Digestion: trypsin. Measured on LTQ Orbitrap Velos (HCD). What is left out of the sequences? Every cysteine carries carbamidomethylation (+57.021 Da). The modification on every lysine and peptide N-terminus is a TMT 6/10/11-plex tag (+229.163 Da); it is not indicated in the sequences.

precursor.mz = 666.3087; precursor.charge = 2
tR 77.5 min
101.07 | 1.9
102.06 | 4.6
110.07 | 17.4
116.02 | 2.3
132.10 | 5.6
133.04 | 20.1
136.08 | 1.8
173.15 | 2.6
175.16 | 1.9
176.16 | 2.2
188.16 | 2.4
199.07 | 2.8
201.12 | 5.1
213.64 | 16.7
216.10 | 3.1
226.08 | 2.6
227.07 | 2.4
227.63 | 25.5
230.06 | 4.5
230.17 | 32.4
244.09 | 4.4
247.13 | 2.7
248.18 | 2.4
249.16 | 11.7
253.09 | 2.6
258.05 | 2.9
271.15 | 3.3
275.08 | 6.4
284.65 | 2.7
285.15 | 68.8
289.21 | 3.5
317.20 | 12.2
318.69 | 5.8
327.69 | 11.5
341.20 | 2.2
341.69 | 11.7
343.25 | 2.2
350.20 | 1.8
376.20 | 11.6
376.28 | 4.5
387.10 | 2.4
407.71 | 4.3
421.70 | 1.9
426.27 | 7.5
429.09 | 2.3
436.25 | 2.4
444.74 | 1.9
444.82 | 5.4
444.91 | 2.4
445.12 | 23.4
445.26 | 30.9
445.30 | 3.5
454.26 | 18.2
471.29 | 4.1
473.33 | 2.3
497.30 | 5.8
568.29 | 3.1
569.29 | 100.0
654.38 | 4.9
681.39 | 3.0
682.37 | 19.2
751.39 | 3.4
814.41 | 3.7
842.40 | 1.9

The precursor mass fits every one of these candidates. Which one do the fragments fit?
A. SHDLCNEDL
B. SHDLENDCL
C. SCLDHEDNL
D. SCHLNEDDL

Candidate A. Looking at matched b and y ions, we get 9 for A, 6 for B, 4 for C and 3 for D.

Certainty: firm, 98%
Explained peaks:
mz,ion
132.10,y1
247.13,y2
317.20,b1
454.26,b2
569.29,b3
682.37,b4
341.69,b4 2+
842.40,b5
421.70,b5 2+
436.25,b2-H2O
289.21,a1
426.27,a2
654.38,a4
814.41,a5
102.06,E immonium
110.07,H immonium
133.04,C(cam) immonium
230.17,whole tag